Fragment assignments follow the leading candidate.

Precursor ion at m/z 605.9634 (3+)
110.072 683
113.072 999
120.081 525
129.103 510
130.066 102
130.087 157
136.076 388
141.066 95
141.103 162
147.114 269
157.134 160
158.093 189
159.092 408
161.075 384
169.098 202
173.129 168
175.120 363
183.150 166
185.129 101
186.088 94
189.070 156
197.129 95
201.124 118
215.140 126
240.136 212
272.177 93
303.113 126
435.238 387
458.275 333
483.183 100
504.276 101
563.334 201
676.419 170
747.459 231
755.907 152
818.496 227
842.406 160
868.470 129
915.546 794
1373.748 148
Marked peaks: 147.114 (y1), 868.470 (y7), 129.103 (y1-H2O), 130.087 (y1-NH3), 183.150 (a2), 240.136 (int. PAA), 110.072 (H immonium), 136.076 (Y immonium), 159.092 (W immonium)
Peptide candidates: {"LPAAYDDAMDGLHWIK": "uncertain, 60%"}
Observed mass: 1814.868 Da

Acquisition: The sample was digested using trypsin. MS2 fragmentation method: HCD.